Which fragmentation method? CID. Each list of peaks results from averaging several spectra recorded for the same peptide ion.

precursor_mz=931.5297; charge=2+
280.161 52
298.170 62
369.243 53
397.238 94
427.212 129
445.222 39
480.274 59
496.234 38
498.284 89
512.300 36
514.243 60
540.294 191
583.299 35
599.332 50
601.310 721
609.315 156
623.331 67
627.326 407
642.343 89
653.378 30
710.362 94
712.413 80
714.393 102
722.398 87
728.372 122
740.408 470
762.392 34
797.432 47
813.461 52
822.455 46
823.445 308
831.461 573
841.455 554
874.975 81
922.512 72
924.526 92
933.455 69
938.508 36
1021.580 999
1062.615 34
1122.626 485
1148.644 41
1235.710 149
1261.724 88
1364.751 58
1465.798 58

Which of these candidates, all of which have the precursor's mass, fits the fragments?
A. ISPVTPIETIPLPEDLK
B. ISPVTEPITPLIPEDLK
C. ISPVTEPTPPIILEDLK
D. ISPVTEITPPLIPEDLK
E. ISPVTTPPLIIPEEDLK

It's D: ISPVTEITPPLIPEDLK. Matching the b and y ions to the spectrum gives 13 for A, 15 for B, 10 for C, 19 for D and 8 for E.

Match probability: 99%
Matched peaks: {"b(3)-18": 280.161, "b(3)": 298.170, "a(4)": 369.243, "b(4)": 397.238, "internal PVTE": 427.212, "internal TEIT": 445.222, "b(5)-18": 480.274, "b(5)": 498.284, "internal PVTEI": 540.294, "y(5)-18": 583.299, "a(6)": 599.332, "y(5)": 601.310, "b(6)-18": 609.315, "b(6)": 627.326, "a(7)": 712.413, "y(6)": 714.393, "b(7)-18": 722.398, "b(7)": 740.408, "a(8)": 813.461, "y(15)-18^2": 822.455, "b(8)-18": 823.445, "y(15)^2": 831.461, "b(8)": 841.455, "y(16)^2": 874.975, "precursor-18^2": 922.512, "y(8)": 924.526, "b(9)": 938.508, "y(9)": 1021.580, "y(10)": 1122.626, "b(11)": 1148.644, "y(11)": 1235.710, "b(12)": 1261.724, "y(12)": 1364.751, "y(13)": 1465.798}